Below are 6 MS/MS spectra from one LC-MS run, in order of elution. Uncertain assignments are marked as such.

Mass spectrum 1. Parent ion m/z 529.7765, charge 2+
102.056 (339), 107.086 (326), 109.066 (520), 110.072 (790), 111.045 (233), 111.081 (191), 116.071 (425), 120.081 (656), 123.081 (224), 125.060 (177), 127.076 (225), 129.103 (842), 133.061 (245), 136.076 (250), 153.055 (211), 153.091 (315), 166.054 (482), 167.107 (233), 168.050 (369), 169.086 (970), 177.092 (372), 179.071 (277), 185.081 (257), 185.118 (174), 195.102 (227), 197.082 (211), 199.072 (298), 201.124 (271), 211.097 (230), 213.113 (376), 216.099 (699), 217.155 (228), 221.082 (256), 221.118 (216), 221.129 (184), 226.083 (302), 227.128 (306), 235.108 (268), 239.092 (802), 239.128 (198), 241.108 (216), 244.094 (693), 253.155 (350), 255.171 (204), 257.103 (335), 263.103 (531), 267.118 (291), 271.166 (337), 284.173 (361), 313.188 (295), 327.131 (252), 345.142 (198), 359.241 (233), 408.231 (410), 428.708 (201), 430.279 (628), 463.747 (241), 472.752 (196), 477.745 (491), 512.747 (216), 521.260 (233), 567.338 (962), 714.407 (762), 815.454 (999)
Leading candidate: NETFHARLA 99%
Order not fixed by the main ion series: L8-A9
Ions assigned: 359.241 is y3, 430.279 is y4, 567.338 is y5, 284.173 is y5++, 714.407 is y6, 815.454 is y7, 408.231 is y7++, 472.752 is y8++, 244.094 is b2, 345.142 is b3, 428.708 is b7++, 463.747 is y8-H2O++, 226.083 is b2-H2O, 327.131 is b3-H2O, 216.099 is a2, 521.260 is precursor-NH3++, 102.056 is E immonium, 110.072 is H immonium, 120.081 is F immonium

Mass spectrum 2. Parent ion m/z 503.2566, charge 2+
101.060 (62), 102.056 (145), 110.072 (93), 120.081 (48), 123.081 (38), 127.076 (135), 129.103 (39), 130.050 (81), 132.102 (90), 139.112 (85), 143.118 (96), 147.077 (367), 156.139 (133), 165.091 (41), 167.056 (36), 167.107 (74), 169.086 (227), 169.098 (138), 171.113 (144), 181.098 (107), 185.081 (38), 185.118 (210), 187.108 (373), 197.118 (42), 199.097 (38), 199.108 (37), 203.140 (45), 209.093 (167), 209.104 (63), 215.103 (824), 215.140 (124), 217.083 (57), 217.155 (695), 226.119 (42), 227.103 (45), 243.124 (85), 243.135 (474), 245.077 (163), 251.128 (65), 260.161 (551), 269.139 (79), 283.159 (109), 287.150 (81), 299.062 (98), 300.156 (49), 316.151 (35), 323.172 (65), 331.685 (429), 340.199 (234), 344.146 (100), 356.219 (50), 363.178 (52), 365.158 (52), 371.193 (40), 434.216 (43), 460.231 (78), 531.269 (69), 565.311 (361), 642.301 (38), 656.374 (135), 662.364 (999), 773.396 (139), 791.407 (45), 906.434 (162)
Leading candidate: unassigned

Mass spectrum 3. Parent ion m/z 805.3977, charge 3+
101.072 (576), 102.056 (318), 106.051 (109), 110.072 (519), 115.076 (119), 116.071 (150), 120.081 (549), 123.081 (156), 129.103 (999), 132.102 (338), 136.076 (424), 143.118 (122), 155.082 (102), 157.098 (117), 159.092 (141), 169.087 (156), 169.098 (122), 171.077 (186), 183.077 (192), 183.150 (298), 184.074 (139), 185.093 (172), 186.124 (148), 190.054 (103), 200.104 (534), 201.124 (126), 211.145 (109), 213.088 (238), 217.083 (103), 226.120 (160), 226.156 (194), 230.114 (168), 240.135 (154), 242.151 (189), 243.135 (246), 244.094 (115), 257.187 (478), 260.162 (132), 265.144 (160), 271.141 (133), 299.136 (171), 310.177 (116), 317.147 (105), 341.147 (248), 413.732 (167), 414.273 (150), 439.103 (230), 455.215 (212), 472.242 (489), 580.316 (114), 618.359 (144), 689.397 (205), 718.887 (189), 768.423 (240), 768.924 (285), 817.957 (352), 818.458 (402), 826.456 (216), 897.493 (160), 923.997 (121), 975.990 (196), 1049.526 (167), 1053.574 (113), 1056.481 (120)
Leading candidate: STQFGGYAKEADYVAHATQLRT 90%
Order not fixed by the main ion series: S1-Q3, G5-D12, Y13-V14, T18-T22
Ions assigned: 618.359 is y5, 689.397 is y6, 826.456 is y7, 413.732 is y7++, 897.493 is y8, 580.316 is y10++, 975.990 is y18++, 1049.526 is y19++, 317.147 is b3, 102.056 is y1-H2O, 186.124 is y3-H2O++, 171.077 is b2-H2O, 299.136 is b3-H2O, 101.072 is Q immonium, 110.072 is H immonium, 120.081 is F immonium, 136.076 is Y immonium

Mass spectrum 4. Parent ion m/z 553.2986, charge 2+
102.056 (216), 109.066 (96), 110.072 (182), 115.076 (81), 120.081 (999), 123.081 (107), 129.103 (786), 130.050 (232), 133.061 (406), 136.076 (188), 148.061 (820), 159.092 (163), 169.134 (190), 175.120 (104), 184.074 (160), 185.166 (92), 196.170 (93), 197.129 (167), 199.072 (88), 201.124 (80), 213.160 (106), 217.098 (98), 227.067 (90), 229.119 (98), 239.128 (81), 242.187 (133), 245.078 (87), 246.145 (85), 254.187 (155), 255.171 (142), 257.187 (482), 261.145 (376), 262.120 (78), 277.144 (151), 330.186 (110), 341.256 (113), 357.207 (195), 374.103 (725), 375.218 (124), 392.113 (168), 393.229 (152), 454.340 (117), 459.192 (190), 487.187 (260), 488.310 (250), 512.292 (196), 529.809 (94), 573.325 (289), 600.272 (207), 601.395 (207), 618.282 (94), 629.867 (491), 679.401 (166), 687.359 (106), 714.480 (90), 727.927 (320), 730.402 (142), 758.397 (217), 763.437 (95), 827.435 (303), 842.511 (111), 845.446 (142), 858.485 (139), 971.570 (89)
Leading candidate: EDM(+15.99)LLKVLE 98%
Order not fixed by the main ion series: E1-D2, K6-V7
Ions assigned: 148.061 is y1, 261.145 is y2, 488.310 is y4, 601.395 is y5, 714.480 is y6, 245.078 is b2, 392.113 is b3, 618.282 is b5, 845.446 is b7, 130.050 is y1-H2O, 227.067 is b2-H2O, 374.103 is b3-H2O, 487.187 is b4-H2O, 600.272 is b5-H2O, 827.435 is b7-H2O, 102.056 is a1, 341.256 is internal LKV, 454.340 is internal LLKV

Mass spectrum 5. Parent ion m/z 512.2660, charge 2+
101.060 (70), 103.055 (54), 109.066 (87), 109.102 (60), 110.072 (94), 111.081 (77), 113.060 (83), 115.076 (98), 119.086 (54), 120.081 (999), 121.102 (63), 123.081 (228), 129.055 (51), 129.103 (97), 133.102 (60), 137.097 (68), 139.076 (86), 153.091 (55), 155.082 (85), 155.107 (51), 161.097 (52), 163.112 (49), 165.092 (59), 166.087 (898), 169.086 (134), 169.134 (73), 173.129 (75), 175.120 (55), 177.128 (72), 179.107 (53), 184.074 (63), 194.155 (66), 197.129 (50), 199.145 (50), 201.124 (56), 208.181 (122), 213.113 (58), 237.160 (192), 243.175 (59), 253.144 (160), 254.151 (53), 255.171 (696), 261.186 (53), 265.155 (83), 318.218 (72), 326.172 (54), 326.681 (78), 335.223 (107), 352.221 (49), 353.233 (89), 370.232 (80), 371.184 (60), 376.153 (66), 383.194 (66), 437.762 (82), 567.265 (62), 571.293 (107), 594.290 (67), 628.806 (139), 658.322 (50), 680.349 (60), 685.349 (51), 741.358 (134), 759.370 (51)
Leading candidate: GPVEGAFTVF 95%
Order not fixed by the main ion series: G1-P2, G5-F7
Ions assigned: 166.087 is y1, 265.155 is y2, 155.082 is b2, 254.151 is b3, 383.194 is b4, 658.322 is b7, 759.370 is b8, 741.358 is b8-H2O, 326.172 is internal PVE, 120.081 is F immonium

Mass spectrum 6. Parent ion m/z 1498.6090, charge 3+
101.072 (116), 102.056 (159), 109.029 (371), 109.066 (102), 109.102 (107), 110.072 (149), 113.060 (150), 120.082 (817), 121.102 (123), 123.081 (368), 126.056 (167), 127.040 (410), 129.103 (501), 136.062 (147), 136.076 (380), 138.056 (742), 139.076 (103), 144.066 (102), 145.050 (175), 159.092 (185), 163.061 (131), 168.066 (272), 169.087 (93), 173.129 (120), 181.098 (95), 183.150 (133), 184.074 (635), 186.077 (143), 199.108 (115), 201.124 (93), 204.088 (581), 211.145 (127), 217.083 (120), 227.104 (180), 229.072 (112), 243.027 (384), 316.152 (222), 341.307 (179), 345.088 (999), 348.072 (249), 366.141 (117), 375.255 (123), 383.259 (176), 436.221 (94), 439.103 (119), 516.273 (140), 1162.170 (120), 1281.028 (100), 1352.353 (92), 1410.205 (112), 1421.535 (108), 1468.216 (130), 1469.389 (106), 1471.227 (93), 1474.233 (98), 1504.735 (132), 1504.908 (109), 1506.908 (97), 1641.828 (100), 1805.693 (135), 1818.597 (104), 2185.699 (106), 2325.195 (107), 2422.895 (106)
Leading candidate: unassigned

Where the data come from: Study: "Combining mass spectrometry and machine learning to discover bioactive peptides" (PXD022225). Sample origin: Mus musculus. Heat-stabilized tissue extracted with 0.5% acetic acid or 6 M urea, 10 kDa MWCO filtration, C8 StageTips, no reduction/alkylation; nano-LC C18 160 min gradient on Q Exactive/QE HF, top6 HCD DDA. The sample: material: brain; strain: C57BL/KS; genotype: Lepr db/+; health: lean control; time: age 15 weeks. Proteolytic digestion was not part of the sample preparation. How were the ions fragmented? By HCD.